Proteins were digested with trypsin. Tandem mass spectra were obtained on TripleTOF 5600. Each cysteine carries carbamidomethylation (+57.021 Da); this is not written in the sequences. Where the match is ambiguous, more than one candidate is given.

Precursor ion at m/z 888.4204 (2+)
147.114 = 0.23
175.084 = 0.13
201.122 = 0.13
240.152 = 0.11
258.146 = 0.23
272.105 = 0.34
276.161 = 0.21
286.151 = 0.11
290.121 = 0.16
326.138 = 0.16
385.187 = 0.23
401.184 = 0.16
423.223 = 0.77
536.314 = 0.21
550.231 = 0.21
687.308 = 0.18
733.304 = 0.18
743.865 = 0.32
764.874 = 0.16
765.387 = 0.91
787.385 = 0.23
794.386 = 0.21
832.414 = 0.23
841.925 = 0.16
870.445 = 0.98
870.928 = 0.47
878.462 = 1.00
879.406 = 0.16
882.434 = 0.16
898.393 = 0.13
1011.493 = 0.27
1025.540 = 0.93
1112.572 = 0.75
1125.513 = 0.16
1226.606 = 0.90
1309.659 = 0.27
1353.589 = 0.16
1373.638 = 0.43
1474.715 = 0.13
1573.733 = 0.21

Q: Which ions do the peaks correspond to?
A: 878.462 [y_7], 1025.540 [y_8], 765.387 [y_6], 1226.606 [y_10], 423.223 [y_3], 1112.572 [y_9], 1373.638 [y_11], 272.105 [b_3-H2O], 743.865 [y_12²⁺], 787.385 [y_13²⁺], 147.114 [y_1], 258.146 [y_2-H2O], 385.187 [b_4-H2O], 1573.733 [y_13], 276.161 [y_2], 536.314 [y_4], 550.231 [b_5], 733.304 [b_7-H2O], 879.406 [prec-H2O²⁺], 290.121 [b_3], 1125.513 [b_10], 898.393 [b_8]

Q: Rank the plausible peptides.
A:
* AMSIM(+15.99)NSFINDIFEK, 99%

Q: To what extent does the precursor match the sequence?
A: The error is -0.4 ppm, given a calculated m/z of 888.4208.

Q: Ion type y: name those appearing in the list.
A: y1, y2, y3, y4, y6, y7, y8, y9, y10, y11, y12 and y13.

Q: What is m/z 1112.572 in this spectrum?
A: The peak at m/z 1112.572 is y_9: the last 9 residues (SFINDIFEK), charge 1+.